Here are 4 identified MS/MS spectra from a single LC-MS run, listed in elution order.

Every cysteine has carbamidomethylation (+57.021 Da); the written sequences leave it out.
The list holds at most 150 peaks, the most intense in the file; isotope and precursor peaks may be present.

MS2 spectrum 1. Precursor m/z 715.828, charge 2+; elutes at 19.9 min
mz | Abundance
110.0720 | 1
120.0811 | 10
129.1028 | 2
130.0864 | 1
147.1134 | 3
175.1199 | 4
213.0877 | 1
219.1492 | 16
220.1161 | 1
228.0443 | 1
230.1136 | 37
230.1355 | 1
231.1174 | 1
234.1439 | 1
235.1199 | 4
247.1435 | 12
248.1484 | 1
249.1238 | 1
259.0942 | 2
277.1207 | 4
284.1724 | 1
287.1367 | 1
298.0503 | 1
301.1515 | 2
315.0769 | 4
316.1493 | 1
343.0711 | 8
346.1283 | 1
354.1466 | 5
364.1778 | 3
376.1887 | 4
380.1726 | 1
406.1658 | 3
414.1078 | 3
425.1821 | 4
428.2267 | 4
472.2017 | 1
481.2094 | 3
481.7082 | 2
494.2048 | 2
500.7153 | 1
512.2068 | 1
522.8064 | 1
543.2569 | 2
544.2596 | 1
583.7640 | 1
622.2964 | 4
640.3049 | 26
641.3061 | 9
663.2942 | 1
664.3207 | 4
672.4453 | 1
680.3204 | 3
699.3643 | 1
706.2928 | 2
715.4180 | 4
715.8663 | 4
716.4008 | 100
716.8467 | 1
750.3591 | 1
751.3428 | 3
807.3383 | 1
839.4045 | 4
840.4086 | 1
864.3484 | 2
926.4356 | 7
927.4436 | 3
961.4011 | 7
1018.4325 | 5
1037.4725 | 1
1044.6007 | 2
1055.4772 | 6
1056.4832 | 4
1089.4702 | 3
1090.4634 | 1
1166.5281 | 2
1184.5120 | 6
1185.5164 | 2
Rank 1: VFEESAQPDGSHK [firm]
Monoisotopic mass: 1429.6474 Da | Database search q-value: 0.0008
Peaks accounted for: y1 (147.1134), y2 (284.1724), y4 (428.2267), y5 (543.2569), y6 (640.3049), y8 (839.4045), y9 (926.4356), y10 (1055.4772), y11 (1184.5120), b2 (247.1435), b3 (376.1887), b6 (663.2942), y1-H2O (129.1028), y1-NH3 (130.0864), y6-H2O (622.2964), y7-H2O (750.3591), y7-NH3 (751.3428), y10-H2O (1037.4725), y11-H2O++ (583.7640), a2 (219.1492), internal PD (213.0877), internal FE-CO (249.1238), internal EE (259.0942), internal FE (277.1207), internal SAQ (287.1367), internal EES (346.1283), immonium H (110.0720), immonium F (120.0811), b2 iso1 (248.1484), y5 iso1 (544.2596), y6 iso1 (641.3061), y8 iso1 (840.4086), y9 iso1 (927.4436), y10 iso1 (1056.4832), y11 iso1 (1185.5164)

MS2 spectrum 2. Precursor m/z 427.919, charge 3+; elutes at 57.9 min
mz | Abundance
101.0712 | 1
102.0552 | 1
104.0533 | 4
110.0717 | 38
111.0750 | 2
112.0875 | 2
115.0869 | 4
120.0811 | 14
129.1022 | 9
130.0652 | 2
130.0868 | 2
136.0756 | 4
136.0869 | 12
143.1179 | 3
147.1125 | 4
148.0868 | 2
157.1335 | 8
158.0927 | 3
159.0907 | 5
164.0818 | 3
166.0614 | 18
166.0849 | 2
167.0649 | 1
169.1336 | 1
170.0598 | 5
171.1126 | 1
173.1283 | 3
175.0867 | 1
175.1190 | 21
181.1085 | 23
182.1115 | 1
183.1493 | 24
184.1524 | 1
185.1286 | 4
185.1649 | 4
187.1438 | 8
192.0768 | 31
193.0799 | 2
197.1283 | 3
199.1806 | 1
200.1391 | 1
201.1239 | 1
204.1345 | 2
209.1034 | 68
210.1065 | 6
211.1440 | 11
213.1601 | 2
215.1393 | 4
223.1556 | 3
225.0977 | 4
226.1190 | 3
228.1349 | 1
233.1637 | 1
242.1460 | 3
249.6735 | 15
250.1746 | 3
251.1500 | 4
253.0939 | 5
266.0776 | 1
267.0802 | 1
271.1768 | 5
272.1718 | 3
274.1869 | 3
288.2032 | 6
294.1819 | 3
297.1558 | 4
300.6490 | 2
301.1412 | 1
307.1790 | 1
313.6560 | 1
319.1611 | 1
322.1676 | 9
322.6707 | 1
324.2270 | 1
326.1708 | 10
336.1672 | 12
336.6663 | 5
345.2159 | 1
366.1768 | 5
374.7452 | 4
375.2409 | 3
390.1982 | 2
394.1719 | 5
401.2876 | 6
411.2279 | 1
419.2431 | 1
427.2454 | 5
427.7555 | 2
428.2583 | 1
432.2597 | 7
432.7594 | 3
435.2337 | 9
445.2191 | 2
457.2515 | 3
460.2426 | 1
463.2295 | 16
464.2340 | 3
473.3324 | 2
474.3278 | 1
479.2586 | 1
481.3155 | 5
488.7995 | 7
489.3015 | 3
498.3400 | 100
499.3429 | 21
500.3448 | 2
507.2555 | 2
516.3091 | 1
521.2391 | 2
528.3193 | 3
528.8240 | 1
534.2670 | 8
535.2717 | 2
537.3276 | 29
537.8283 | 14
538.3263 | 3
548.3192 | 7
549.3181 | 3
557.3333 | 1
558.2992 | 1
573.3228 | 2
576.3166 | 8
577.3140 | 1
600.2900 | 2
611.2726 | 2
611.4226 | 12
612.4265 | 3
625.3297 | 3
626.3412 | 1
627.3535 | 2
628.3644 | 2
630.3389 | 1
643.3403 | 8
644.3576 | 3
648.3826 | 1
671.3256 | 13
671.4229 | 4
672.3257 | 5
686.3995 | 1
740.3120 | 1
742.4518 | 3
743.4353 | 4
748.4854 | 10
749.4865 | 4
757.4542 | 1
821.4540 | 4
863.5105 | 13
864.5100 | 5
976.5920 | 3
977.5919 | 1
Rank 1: AHPLDHLPILR [firm]
Monoisotopic mass: 1280.7353 Da | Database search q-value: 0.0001
Peaks accounted for: y1 (175.1190), y2 (288.2032), y3 (401.2876), y4 (498.3400), y4++ (249.6735), y5 (611.4226), y6 (748.4854), y6++ (374.7452), y7 (863.5105), y7++ (432.2597), y8 (976.5920), y8++ (488.7995), y9++ (537.3276), b2 (209.1034), b4 (419.2431), b5 (534.2670), b6 (671.3256), b6++ (336.1672), y1-NH3 (158.0927), y2-NH3 (271.1768), y4-NH3 (481.3155), y9-H2O++ (528.3193), a2 (181.1085), internal PL-CO (183.1493), internal PL (211.1440), internal HL-CO (223.1556), internal DH-CO (225.0977), internal HL (251.1500), internal DH (253.0939), internal LPI (324.2270), internal PLD (326.1708), internal LDH (366.1768), internal HPLD (463.2295), internal LDHL (479.2586), internal PLDHL (576.3166), immonium H (110.0717), immonium R-NH3 (112.0875), immonium H iso1 (111.0750), a2 iso1 (182.1115), internal PL-CO iso1 (184.1524), b2 iso1 (210.1065), y4++ iso1 (250.1746), b6++ iso1 (336.6663), y7++ iso1 (432.7594), internal HPLD iso1 (464.2340), y8++ iso1 (489.3015), y4 iso1 (499.3429), y4 iso2 (500.3448), y9-H2O++ iso1 (528.8240), b5 iso1 (535.2717), y9++ iso1 (537.8283), y9++ iso2 (538.3263), y5 iso1 (612.4265), b6 iso1 (672.3257), y6 iso1 (749.4865), y7 iso1 (864.5100), y8 iso1 (977.5919)

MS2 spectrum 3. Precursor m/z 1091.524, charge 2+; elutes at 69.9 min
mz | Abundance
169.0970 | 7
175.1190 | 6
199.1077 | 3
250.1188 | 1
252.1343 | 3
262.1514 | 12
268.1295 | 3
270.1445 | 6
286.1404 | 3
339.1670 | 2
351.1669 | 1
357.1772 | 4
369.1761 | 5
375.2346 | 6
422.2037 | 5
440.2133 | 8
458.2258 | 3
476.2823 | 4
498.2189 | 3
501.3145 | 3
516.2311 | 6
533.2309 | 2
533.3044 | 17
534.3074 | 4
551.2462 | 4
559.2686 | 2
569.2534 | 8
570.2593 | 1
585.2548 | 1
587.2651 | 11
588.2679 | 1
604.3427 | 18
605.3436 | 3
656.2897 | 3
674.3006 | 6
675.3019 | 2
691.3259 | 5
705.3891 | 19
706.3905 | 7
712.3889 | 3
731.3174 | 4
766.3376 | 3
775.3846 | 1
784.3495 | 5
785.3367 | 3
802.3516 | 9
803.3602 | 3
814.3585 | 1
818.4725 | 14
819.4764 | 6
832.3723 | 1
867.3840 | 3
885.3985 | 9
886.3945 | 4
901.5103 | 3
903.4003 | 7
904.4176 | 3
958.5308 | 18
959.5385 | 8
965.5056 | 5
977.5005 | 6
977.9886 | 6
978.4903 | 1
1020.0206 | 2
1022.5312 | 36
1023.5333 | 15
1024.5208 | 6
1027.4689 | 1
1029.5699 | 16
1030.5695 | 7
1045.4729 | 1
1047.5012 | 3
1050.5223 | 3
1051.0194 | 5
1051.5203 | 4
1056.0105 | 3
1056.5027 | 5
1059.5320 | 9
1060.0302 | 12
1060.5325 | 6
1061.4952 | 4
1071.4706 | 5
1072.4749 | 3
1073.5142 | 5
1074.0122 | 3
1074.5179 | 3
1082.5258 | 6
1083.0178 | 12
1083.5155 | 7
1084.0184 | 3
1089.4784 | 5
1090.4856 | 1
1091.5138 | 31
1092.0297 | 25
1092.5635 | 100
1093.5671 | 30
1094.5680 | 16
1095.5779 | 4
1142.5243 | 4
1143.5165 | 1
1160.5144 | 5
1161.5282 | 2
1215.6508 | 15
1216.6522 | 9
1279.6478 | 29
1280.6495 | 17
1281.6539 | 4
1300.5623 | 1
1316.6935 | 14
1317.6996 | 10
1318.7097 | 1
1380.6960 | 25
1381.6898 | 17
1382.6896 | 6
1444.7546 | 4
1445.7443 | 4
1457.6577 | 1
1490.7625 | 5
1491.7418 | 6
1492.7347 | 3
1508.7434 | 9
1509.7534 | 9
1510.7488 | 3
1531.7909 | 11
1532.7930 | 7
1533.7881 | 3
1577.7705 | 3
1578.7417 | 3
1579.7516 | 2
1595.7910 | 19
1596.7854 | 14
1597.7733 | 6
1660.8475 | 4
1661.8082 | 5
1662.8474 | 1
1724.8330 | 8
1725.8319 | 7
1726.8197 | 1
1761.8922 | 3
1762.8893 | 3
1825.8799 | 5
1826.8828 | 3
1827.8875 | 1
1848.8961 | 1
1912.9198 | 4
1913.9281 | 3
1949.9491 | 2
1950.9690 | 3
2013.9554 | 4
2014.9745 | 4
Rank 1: APTSTESQTWAGM(ox)LTAGTISR [firm]
Monoisotopic mass: 2181.0372 Da | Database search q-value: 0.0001
Peaks accounted for: y1 (175.1190), y2 (262.1514), y3 (375.2346), y4 (476.2823), y5 (533.3044), y6 (604.3427), y7 (705.3891), y8 (818.4725), y9 (965.5056), y10 (1022.5312), y12 (1279.6478), y13 (1380.6960), y14 (1508.7434), y15 (1595.7910), y16 (1724.8330), y17 (1825.8799), y18 (1912.9198), y19 (2013.9554), y20++ (1056.0105), b2 (169.0970), b3 (270.1445), b4 (357.1772), b5 (458.2258), b6 (587.2651), b7 (674.3006), b8 (802.3516), b9 (903.4003), b10 (1089.4784), b11 (1160.5144), y9-CH4SO (901.5103), y10-CH4SO (958.5308), y11-CH4SO (1029.5699), y12-CH4SO (1215.6508), y13-CH4SO (1316.6935), y14-CH4SO (1444.7546), y14-NH3 (1491.7418), y15-CH4SO (1531.7909), y15-H2O (1577.7705), y19-CH4SO (1949.9491), y20-NH3++ (1047.5012), b3-H2O (252.1343), b4-H2O (339.1670), b5-H2O (440.2133), b6-H2O (569.2534), b7-H2O (656.2897), b8-H2O (784.3495), b8-NH3 (785.3367), b9-H2O (885.3985), b10-H2O (1071.4706), b11-H2O (1142.5243), a6 (559.2686), a10 (1061.4952), precursor-CH4SO++ (1059.5320), precursor-H2O++ (1082.5258), precursor-NH3++ (1083.0178), internal PT (199.1077), internal PTS-H2O (268.1295), internal PTS (286.1404), internal PTSTE (516.2311), y5 iso1 (534.3074), b6-H2O iso1 (570.2593), b6 iso1 (588.2679), y6 iso1 (605.3436), b7 iso1 (675.3019), y7 iso1 (706.3905), b8 iso1 (803.3602), y8 iso1 (819.4764), b9-H2O iso1 (886.3945), y10-CH4SO iso1 (959.5385), y10 iso1 (1023.5333), y11-CH4SO iso1 (1030.5695), precursor-CH4SO++ iso1 (1060.0302), precursor-CH4SO++ iso2 (1060.5325), b10-H2O iso1 (1072.4749), precursor-NH3++ iso1 (1083.5155), precursor-NH3++ iso2 (1084.0184), b10 iso1 (1090.4856), y12-CH4SO iso1 (1216.6522), y12 iso1 (1280.6495), y12 iso2 (1281.6539), y13-CH4SO iso1 (1317.6996), y13-CH4SO iso2 (1318.7097), y13 iso1 (1381.6898), y13 iso2 (1382.6896), y14-NH3 iso1 (1492.7347), y14 iso1 (1509.7534), y14 iso2 (1510.7488), y15-CH4SO iso1 (1532.7930), y15-CH4SO iso2 (1533.7881), y15 iso1 (1596.7854), y16 iso1 (1725.8319), y17 iso1 (1826.8828), y17 iso2 (1827.8875), y18 iso1 (1913.9281), y19-CH4SO iso1 (1950.9690), y19 iso1 (2014.9745)

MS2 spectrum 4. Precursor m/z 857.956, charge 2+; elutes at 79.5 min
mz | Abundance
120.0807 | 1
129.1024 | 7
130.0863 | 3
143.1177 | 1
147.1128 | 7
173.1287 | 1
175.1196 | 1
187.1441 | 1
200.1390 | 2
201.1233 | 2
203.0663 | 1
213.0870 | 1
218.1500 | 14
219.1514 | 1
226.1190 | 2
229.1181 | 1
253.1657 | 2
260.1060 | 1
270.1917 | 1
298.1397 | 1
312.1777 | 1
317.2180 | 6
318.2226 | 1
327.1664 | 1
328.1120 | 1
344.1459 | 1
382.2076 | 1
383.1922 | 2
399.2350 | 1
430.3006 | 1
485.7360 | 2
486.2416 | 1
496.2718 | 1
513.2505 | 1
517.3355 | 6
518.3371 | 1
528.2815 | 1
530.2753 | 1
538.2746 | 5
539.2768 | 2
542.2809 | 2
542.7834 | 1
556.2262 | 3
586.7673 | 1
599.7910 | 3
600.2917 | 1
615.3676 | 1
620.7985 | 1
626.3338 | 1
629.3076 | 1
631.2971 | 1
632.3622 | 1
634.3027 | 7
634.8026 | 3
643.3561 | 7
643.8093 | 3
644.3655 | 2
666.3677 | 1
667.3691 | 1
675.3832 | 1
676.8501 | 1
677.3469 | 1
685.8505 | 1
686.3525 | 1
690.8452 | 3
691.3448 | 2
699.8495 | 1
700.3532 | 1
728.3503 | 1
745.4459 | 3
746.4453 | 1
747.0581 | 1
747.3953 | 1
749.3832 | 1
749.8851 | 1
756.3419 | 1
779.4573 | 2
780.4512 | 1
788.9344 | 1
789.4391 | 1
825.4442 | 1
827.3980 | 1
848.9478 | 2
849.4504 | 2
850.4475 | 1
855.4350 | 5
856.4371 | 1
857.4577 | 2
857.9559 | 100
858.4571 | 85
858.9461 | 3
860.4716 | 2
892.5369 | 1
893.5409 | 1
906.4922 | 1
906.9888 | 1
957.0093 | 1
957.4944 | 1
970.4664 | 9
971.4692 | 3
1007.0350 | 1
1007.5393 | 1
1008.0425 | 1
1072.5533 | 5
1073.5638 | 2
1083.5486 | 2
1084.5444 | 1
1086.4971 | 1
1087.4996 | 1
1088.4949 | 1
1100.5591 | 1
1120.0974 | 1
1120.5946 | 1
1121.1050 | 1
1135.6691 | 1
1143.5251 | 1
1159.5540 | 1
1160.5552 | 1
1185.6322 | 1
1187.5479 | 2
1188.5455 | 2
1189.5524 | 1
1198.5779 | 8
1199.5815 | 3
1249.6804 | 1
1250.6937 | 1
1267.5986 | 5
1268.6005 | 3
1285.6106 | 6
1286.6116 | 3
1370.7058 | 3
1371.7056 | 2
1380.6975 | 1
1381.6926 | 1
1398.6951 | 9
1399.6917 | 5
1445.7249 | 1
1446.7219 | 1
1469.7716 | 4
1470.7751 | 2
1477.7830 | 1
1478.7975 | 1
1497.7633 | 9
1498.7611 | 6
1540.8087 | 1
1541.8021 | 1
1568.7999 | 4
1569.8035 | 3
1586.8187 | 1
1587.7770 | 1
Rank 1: LREMLPDDIDSLVAK [firm]
Monoisotopic mass: 1713.8971 Da | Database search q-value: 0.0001
Peaks accounted for: y1 (147.1128), y2 (218.1500), y3 (317.2180), y4 (430.3006), y5 (517.3355), y6 (632.3622), y7 (745.4459), y8 (860.4716), y10 (1072.5533), y11 (1185.6322), y13 (1445.7249), b2 (270.1917), b3 (399.2350), b4 (530.2753), b5 (643.3561), b7 (855.4350), b8 (970.4664), b8++ (485.7360), b9 (1083.5486), b9++ (542.2809), b10 (1198.5779), b10++ (599.7910), b11 (1285.6106), b12 (1398.6951), b12++ (699.8495), b13 (1497.7633), b13++ (749.3832), b14 (1568.7999), y1-H2O (129.1024), y1-NH3 (130.0863), y2-H2O (200.1390), y2-NH3 (201.1233), y9-H2O (957.4944), b2-NH3 (253.1657), b3-NH3 (382.2076), b4-NH3 (513.2505), b5-NH3 (626.3338), b11-H2O (1267.5986), b11-H2O++ (634.3027), b12-H2O++ (690.8452), a5 (615.3676), a12 (1370.7058), a13 (1469.7716), a14 (1540.8087), precursor-H2O++ (848.9478), precursor++ (857.9559), internal DS (203.0663), internal PD (213.0870), internal DI (229.1181), internal PDD (328.1120), internal DDI (344.1459), internal PDDID (556.2262), y2 iso1 (219.1514), y3 iso1 (318.2226), b8++ iso1 (486.2416), y5 iso1 (518.3371), b9++ iso1 (542.7834), b10++ iso1 (600.2917), b11-H2O++ iso1 (634.8026), b5 iso1 (644.3655), b12-H2O++ iso1 (691.3448), b12++ iso1 (700.3532), y7 iso1 (746.4453), b13++ iso1 (749.8851), precursor-H2O++ iso1 (849.4504), b7 iso1 (856.4371), precursor++ iso1 (858.4571), b8 iso1 (971.4692), y10 iso1 (1073.5638), b9 iso1 (1084.5444), b10 iso1 (1199.5815), b11-H2O iso1 (1268.6005), b11 iso1 (1286.6116), a12 iso1 (1371.7056), b12 iso1 (1399.6917), y13 iso1 (1446.7219), a13 iso1 (1470.7751), b13 iso1 (1498.7611), a14 iso1 (1541.8021), b14 iso1 (1569.8035)

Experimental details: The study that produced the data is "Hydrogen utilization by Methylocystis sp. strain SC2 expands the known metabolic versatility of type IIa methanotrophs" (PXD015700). The material is from Methylocystis hydrogenophila. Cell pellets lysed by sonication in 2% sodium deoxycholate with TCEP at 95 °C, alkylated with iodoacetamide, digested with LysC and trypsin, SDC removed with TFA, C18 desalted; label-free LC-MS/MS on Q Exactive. Digestion was done with trypsin. The mass spectrometer used for acquisition was Q Exactive.